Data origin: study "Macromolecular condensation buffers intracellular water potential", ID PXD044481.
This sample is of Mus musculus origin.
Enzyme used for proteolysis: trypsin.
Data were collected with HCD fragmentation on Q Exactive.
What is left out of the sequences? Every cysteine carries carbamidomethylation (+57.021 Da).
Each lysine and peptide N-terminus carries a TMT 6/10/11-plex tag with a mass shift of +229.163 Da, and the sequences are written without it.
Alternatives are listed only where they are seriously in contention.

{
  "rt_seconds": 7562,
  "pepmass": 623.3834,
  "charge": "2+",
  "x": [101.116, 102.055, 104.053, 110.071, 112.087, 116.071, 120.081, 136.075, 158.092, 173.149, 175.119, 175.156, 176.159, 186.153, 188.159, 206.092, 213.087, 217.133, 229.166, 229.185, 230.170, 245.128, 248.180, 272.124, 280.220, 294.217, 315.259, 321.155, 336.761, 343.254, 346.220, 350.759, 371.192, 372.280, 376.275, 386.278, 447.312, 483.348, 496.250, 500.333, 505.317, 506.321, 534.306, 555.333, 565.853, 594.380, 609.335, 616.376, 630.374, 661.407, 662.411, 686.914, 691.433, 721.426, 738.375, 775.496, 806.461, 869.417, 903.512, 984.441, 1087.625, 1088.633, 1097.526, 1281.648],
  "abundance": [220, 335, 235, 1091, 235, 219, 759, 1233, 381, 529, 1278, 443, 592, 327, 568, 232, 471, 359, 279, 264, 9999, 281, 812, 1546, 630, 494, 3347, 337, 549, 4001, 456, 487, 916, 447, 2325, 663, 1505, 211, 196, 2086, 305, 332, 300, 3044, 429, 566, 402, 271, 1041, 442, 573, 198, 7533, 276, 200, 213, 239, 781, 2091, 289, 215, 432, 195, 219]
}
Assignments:
376.275 y(1) +K
447.312 y(2) +A
594.380 y(3) +F
691.433 y(4) +P
346.220 y(4)^2
806.461 y(5) +D
903.512 y(6) +P
343.254 b(1) +L
555.333 b(3) +PD
315.259 a(1)
213.087 int. PD
217.133 int. PF-CO
245.128 int. PF
120.081 imm(F)
230.170 intact tag
Possible peptides:
  LPDPFAK	99%
Elemental formula: C54[13C]8H98N10[15N]2O14
Explained intensity: 60%
Backbone bonds with an ion: 6 of 6
Neutral mass: 1244.752 Da